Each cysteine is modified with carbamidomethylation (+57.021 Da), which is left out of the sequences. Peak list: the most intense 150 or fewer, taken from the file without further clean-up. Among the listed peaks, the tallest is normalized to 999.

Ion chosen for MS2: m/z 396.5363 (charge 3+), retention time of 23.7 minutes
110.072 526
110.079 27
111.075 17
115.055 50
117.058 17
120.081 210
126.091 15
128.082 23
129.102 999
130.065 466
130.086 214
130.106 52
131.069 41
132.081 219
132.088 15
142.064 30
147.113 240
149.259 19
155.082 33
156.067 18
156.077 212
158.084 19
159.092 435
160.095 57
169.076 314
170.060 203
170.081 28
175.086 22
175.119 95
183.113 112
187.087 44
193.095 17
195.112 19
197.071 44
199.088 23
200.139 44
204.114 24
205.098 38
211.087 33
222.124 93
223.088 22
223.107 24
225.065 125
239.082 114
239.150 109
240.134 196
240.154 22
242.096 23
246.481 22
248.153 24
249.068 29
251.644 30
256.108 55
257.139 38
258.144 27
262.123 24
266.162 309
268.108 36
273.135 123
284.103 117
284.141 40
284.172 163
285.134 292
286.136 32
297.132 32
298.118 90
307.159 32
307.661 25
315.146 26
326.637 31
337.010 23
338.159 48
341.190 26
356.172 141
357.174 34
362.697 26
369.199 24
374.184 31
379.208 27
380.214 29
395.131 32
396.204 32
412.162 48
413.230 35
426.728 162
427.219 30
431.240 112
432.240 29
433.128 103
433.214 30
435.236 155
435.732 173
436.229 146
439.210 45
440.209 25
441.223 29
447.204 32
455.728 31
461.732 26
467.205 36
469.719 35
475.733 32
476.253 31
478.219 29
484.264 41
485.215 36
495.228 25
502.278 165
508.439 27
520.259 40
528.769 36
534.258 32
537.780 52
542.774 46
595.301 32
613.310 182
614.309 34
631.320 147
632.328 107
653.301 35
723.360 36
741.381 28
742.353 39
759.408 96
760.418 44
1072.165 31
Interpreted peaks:
imm(H): 110.072
imm(H) 13C: 111.075
imm(F): 120.081
y1-H2O: 129.102
y1-NH3: 130.086
y1-H2O 13C: 130.106
y1: 147.113
imm(W): 159.092
imm(W) 13C: 160.095
y4(2+): 251.644
y2-H2O: 266.162
a2: 273.135
b2-NH3: 284.103
y2: 284.172
y5-H2O(2+): 307.159
y5-H2O(2+) 13C: 307.661
internal AFH: 356.172
internal AFH 13C: 357.174
y6(2+): 380.214
b3-NH3: 412.162
y3-H2O: 413.230
y3: 431.240
y3 13C: 432.240
y7-H2O(2+): 435.236
y7-NH3(2+): 435.732
y7-NH3(2+) 13C: 436.229
internal KEAF: 476.253
y4-H2O: 484.264
internal EAFH: 485.215
y4: 502.278
y8-NH3(2+): 528.769
y5-H2O: 613.310
y5-H2O 13C: 614.309
y5: 631.320
y5 13C: 632.328
y6: 759.408
y6 13C: 760.418
Potential peptides:
#1 NWQKEAFHK - very strong, 98%
Calculated monoisotopic mass: 1186.5883 Da
Source protein: Protein kinase C and casein kinase substrate in neurons protein 2 (PACSIN2, Q9UNF0)
Location: 114-122
Observed mass: 1186.587 Da

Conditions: The biological material was derived from Homo sapiens. Digestion was done with trypsin. Fragmentation: HCD.